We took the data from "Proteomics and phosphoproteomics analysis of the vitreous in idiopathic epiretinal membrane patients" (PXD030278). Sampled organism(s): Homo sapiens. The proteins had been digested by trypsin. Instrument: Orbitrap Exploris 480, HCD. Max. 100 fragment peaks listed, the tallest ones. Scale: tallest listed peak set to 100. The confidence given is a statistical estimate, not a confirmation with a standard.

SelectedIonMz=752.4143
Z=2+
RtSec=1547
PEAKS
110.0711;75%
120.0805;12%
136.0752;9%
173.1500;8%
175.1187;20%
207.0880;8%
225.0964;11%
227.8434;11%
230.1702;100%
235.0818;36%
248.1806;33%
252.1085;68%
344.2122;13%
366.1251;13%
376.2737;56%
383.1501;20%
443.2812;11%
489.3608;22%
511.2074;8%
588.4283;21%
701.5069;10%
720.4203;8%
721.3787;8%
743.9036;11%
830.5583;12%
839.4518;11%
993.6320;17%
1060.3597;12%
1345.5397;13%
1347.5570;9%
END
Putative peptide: NHMQYEIVIK[TMT6plex] [very high, 99%]
Mods: a TMT 6/10/11-plex tag on K10; Theoretical neutral mass: 1502.8118 Da; Share of listed intensity explained: 72%; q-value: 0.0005; Organism: Homo sapiens
Fragment annotation: immonium H (110.0711), immonium Y (136.0752), intact tag (230.1702), b2-NH3 (235.0818), b2 (252.1085), b3-NH3 (366.1251), y1 (376.2737), b3 (383.1501), y2 (489.3608), b4 (511.2074), y3 (588.4283), y4 (701.5069), prec-NH3^2 (743.9036), y5 (830.5583), y6 (993.6320)